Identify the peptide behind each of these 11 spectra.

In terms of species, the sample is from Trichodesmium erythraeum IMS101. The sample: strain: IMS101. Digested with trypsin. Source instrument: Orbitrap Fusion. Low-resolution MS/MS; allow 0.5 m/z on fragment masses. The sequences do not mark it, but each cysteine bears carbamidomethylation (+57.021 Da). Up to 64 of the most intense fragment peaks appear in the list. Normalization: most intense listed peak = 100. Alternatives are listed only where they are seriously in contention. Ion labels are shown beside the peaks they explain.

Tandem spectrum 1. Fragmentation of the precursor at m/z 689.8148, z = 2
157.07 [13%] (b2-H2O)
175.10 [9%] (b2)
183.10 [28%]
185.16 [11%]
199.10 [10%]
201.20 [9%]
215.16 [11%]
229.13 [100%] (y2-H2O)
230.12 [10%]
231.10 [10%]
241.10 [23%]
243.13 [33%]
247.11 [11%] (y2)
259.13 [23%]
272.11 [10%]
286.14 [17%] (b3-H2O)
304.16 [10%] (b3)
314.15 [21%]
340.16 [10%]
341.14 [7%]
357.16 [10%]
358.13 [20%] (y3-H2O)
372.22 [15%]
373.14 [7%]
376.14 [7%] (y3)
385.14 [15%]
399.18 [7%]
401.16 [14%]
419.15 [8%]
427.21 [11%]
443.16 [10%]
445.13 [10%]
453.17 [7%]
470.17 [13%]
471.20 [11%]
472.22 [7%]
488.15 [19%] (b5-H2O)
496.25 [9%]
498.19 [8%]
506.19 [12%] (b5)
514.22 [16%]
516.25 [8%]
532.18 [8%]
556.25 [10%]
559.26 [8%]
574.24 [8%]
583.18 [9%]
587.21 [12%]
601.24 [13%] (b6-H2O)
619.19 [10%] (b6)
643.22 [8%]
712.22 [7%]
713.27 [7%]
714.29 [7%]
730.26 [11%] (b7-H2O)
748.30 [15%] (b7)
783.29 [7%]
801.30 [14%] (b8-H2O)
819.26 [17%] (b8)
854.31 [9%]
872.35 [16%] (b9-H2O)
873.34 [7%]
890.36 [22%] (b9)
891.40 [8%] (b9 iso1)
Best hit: SSESDLEAALEEV (confident, 99%)

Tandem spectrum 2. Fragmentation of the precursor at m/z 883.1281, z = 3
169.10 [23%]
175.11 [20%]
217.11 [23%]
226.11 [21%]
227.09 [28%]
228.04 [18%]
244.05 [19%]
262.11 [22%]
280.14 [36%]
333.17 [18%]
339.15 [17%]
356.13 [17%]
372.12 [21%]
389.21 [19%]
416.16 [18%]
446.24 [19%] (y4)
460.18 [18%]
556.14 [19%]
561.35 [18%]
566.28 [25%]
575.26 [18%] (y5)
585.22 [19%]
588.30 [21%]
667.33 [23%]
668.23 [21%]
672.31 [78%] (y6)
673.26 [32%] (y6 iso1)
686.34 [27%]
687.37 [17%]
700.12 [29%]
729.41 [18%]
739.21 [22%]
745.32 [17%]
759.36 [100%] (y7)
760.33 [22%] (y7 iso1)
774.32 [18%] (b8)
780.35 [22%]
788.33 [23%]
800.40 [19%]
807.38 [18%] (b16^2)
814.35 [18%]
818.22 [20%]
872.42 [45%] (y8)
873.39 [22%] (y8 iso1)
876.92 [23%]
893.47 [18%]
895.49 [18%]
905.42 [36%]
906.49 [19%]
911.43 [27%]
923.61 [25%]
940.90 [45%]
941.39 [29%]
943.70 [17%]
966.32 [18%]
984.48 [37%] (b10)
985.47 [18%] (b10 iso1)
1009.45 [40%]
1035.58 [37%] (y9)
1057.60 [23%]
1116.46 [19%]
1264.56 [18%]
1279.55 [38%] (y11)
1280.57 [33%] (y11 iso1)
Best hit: GLGAPQYSPIPVTSPFYLSPEEGLK (probable, 90%)

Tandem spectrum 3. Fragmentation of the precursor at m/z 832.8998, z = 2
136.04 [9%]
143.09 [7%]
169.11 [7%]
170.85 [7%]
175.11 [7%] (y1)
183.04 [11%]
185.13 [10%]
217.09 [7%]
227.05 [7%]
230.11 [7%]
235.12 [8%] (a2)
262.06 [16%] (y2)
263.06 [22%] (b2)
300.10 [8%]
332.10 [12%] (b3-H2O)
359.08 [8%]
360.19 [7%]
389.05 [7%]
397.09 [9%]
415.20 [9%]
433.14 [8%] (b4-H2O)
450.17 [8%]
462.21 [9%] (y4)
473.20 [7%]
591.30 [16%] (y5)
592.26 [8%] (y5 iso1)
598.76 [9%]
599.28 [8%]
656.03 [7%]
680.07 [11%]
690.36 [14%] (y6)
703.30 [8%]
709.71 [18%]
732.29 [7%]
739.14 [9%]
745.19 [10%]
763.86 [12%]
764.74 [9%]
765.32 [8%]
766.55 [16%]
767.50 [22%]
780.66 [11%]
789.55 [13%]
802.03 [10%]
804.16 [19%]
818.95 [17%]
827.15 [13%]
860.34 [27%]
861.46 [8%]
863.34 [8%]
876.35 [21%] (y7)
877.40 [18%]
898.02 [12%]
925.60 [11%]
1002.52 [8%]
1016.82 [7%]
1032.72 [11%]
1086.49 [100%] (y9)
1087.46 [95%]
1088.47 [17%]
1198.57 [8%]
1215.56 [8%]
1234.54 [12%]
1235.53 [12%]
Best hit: FDSTQPLWVEAESR (confident, 99%)

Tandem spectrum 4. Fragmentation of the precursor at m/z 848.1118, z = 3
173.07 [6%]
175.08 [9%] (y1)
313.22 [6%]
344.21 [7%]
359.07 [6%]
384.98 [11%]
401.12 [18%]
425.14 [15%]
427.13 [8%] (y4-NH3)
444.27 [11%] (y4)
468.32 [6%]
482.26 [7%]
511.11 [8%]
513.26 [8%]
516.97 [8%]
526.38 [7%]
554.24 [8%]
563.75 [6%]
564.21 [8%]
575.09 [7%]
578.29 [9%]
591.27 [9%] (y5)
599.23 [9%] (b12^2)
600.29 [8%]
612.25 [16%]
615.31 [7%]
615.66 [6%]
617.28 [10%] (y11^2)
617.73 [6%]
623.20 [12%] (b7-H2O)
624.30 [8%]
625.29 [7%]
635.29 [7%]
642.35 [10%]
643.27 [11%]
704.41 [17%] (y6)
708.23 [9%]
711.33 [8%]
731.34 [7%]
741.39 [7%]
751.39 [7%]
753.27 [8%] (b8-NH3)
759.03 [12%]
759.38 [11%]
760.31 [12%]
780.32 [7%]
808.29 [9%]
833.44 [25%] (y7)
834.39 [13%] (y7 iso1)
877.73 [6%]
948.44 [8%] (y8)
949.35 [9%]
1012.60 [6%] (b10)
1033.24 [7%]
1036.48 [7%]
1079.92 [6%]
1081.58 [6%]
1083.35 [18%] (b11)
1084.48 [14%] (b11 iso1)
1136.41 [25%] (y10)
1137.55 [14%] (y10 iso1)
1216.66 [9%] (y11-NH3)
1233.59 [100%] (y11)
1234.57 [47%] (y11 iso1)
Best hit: GLDGVQAEELAILPGMDEIFGLVR (probable, 90%)

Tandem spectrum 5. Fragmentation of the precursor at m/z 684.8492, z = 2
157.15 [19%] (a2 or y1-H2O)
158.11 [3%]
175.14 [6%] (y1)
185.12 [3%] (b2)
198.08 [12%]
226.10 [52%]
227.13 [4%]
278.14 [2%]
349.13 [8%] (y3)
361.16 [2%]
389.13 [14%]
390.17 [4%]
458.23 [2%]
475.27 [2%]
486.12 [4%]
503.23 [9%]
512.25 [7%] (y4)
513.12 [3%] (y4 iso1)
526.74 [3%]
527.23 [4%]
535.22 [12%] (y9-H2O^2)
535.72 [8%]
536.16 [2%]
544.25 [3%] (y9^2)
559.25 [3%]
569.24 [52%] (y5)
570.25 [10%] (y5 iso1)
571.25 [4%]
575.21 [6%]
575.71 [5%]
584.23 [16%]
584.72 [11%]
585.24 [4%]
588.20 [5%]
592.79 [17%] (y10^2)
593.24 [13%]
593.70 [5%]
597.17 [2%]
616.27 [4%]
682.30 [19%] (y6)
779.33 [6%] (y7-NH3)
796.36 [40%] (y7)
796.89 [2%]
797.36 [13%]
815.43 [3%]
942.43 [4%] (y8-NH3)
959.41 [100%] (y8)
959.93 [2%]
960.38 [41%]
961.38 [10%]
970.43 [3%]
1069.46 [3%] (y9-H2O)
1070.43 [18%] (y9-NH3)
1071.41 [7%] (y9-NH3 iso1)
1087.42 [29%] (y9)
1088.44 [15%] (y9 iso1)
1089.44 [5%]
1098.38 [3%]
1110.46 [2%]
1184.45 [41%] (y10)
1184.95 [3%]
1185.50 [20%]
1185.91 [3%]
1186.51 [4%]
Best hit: AIPQYNLGYSSR (confident, 99%)

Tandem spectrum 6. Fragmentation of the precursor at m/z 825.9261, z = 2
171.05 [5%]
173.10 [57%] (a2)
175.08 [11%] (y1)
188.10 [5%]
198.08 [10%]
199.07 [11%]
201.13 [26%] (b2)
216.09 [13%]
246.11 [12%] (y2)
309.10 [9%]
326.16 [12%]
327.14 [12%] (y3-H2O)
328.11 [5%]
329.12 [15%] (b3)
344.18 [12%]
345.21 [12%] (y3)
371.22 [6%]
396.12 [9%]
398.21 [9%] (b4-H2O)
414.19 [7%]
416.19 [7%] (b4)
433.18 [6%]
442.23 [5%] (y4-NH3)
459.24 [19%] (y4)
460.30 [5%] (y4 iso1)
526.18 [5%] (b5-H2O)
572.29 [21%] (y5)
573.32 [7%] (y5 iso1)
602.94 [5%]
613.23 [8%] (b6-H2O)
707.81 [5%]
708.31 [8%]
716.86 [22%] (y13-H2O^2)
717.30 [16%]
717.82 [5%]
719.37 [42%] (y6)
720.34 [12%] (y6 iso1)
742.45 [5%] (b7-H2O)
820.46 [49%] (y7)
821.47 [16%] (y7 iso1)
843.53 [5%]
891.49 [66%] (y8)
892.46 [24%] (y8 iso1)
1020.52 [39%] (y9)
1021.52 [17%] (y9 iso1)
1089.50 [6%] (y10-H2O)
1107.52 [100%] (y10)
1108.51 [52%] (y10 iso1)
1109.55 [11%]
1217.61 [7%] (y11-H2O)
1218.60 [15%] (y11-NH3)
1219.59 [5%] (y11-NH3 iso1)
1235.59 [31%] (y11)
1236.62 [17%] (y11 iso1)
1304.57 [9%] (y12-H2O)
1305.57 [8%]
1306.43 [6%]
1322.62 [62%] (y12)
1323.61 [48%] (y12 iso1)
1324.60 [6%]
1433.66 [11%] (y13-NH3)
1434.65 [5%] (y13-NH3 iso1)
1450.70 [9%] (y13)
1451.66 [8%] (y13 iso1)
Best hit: TVQSQSEATFLNVAR (confident, 99%)

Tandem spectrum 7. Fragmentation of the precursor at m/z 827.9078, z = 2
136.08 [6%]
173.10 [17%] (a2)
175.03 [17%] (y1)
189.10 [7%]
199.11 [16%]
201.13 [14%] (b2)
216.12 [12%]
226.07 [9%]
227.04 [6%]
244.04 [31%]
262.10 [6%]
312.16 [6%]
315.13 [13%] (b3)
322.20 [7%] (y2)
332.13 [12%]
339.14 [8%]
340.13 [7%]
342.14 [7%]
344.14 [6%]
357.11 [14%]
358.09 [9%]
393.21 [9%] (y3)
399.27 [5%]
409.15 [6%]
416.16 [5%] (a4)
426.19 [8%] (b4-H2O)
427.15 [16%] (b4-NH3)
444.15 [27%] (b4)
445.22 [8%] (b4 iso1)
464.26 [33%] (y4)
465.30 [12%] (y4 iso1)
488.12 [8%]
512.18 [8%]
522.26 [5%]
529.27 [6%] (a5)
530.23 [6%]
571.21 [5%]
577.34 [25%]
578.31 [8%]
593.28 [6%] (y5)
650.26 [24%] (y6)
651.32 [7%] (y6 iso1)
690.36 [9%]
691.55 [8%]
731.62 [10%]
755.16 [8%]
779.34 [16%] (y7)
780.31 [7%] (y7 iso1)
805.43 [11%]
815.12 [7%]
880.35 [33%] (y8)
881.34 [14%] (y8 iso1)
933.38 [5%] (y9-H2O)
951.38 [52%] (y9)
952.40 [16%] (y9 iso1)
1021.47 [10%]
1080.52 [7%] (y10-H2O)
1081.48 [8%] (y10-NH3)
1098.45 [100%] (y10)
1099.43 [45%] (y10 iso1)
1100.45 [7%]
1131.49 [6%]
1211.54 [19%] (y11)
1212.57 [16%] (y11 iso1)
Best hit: SINEIFATEGEAAFR (confident, 99%)

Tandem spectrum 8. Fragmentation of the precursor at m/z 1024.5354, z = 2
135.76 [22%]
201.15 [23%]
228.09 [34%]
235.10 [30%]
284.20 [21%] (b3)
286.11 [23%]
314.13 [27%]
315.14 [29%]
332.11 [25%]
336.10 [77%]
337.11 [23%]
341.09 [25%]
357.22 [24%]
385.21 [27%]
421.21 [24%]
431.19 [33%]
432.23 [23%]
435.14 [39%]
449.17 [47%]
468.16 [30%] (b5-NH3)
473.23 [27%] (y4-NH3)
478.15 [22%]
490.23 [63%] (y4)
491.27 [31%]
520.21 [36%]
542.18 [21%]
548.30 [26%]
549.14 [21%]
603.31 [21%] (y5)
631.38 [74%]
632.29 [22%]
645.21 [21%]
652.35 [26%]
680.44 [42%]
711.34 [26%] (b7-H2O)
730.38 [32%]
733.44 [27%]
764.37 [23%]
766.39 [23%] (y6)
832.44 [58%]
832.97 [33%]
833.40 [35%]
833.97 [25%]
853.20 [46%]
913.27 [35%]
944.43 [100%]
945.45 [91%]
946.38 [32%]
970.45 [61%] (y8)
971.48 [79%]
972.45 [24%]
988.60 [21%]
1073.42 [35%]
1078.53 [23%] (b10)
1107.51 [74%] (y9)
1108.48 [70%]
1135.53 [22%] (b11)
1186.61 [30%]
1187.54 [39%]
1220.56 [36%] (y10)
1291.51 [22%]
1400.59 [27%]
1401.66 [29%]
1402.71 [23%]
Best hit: VALNSEDVLHGFYIPAFR (probable, 90%)

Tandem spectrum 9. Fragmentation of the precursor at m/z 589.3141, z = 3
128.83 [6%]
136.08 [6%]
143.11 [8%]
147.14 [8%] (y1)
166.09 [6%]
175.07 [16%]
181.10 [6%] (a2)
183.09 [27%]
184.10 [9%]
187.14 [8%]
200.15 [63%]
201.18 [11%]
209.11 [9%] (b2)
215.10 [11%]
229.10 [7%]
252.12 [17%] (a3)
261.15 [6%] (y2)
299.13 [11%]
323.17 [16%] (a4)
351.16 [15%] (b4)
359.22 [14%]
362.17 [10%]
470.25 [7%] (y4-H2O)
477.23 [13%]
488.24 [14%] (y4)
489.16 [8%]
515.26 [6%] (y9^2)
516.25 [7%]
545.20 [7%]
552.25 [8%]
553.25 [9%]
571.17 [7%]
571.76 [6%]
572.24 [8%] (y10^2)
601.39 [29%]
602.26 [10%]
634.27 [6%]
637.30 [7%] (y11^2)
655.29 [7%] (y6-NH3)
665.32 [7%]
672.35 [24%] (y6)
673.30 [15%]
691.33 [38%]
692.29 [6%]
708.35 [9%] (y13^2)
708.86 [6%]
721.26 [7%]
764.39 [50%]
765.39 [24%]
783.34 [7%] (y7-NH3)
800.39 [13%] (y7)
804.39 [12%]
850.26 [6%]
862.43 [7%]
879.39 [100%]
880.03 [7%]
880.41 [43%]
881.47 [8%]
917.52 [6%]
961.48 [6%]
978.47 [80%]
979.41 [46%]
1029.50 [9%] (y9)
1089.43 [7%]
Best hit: (-17.03)-QPAAAAMLTQKPSNINK (probable, 90%)

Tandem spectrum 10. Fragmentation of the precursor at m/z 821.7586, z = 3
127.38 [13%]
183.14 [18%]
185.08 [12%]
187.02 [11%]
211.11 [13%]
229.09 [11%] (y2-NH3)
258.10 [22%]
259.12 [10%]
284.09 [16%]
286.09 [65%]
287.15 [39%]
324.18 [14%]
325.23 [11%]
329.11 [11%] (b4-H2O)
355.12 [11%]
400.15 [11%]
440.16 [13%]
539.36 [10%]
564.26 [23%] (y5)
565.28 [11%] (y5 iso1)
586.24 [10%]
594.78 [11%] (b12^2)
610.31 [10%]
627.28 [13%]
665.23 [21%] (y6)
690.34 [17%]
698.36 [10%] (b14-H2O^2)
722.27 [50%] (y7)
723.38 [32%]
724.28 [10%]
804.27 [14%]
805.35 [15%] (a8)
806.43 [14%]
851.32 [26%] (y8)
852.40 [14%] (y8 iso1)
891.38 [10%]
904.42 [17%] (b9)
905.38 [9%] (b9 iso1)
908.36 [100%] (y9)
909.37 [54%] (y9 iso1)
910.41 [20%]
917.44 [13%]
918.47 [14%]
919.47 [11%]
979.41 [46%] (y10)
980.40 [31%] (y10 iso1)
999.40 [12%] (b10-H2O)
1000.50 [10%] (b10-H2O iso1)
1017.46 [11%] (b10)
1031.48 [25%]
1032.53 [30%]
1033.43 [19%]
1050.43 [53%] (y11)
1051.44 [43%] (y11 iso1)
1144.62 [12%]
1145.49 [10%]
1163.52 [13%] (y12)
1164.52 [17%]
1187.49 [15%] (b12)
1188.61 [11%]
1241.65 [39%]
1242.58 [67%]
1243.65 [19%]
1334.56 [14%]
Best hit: STASQTAWALIGLLAAGEGTGNFAR (confident, 98%)

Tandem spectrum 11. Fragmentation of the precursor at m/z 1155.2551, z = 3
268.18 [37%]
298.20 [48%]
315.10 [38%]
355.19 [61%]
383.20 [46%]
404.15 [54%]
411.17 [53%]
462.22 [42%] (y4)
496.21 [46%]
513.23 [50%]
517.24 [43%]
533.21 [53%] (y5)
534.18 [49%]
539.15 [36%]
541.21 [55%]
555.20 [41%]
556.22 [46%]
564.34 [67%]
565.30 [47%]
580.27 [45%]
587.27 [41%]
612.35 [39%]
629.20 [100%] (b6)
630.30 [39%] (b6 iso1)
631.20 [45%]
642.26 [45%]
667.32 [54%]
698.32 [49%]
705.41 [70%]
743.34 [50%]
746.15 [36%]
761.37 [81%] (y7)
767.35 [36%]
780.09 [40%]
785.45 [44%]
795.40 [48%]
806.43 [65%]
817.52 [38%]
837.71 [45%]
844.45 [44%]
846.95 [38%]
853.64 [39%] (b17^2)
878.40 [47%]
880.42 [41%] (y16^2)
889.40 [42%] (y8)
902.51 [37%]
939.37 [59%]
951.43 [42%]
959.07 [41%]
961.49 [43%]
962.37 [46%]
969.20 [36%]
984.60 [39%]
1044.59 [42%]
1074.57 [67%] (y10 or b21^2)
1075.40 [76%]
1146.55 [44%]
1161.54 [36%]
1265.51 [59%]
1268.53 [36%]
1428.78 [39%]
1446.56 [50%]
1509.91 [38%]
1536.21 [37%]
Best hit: VGDPM(+15.99)LPDTNIGPLATPSILEELNAQVEASVEK (probable, 90%)